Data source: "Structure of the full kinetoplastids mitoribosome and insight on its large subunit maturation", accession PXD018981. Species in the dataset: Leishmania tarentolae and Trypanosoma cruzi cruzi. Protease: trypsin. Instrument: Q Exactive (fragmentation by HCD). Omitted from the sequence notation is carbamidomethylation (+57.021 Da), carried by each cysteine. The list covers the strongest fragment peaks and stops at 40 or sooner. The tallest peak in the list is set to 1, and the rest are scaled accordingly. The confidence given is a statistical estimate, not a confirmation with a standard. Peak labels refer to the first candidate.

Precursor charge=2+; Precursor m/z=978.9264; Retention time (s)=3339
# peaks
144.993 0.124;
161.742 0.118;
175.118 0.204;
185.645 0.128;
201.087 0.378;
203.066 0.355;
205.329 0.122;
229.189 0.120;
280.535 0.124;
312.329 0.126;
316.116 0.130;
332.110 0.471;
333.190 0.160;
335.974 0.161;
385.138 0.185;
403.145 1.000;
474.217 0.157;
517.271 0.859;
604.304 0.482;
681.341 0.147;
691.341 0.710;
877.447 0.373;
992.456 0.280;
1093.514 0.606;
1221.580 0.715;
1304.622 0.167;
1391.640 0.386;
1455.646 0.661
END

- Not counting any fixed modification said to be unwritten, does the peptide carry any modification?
  Yes, it bears oxidation on M7.

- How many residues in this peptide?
  Its length is 20 residues.

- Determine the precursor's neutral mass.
  With 1.00728 as the proton mass, (m/z − 1.00728) × 2 = 1955.838 Da.

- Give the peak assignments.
  175.12 -> y1 +R | 333.19 -> y3 +AS | 517.27 -> y5 +PS | 604.30 -> y6 +S | 691.34 -> y7 +S | 877.45 -> y9 +SV | 992.46 -> y10 +D | 1093.51 -> y11 +T | 1221.58 -> y13 +GA | 1455.65 -> y15 +SM[Oxidation] | 203.07 -> b2 +SD | 332.11 -> b3 +E | 403.15 -> b4 +A | 1391.64 -> y15-CH4SO | 385.14 -> b4-H2O | 201.09 -> EA internal | 316.12 -> DEA internal

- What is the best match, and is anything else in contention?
  SDEAVSM[Oxidation]GATDSVSSPSASR
Reliability: firm, 99%